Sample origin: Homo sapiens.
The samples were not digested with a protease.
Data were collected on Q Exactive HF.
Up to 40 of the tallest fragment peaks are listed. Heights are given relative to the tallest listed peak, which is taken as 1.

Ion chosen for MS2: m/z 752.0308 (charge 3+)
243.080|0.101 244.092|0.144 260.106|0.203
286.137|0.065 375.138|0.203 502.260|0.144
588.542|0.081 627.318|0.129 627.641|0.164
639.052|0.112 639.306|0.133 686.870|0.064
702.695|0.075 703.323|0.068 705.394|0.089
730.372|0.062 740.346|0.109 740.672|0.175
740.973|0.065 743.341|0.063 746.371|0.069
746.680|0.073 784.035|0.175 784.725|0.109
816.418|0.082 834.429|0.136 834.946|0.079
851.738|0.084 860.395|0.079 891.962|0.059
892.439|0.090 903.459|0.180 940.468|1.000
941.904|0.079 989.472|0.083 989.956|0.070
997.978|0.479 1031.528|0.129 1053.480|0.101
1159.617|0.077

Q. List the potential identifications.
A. {"MQDPDEEHLKKSSQVPRTE": "secure"}

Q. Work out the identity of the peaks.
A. y16++ 940.468, y17++ 997.978, b2 260.106, b3 375.138, y8 903.459, y4 502.260, int QD 244.092, y14++ 834.429, y16+++ 627.318, y9 1031.528, b2-NH3 243.080, y12++ 705.394, y17-NH3++ 989.472, y7 816.418, y15++ 891.962